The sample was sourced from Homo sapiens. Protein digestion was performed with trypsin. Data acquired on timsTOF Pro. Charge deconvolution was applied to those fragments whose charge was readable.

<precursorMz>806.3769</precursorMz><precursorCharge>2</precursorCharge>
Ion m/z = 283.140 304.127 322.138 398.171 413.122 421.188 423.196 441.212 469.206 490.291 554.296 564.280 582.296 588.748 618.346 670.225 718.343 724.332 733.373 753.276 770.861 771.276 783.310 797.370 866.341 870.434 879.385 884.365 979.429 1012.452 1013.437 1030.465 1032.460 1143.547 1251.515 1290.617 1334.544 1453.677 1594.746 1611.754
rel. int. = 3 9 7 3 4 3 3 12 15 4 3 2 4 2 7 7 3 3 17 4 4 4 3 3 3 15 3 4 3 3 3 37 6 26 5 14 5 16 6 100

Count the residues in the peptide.
The peptide is 13 residues long.

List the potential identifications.
  ASYFIC(cam)HDQETIK - 0.99

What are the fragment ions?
{"304.127": "b(3)-H2O", "322.138": "b(3)", "398.171": "internal-SYF", "413.122": "internal-C(cam)HD", "441.212": "a(4)", "469.206": "b(4)", "490.291": "y(4)", "554.296": "a(5)", "564.280": "b(5)-H2O", "582.296": "b(5)", "618.346": "y(5)", "718.343": "y(11)-H2O^2", "733.373": "y(6)", "770.861": "y(12)^2", "797.370": "prec-H2O^2", "870.434": "y(7)", "879.385": "b(7)", "1012.452": "y(8)-H2O", "1013.437": "y(8)-NH3", "1030.465": "y(8)", "1143.547": "y(9)", "1251.515": "b(10)", "1290.617": "y(10)", "1334.544": "b(11)-H2O", "1453.677": "y(11)", "1611.754": "prec"}

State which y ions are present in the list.
y4, y5, y6, y7, y8, y9, y10, y11 and y12.

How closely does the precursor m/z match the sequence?
Theory gives m/z 806.3772; the error is then -0.4 ppm.

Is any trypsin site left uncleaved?
None were missed.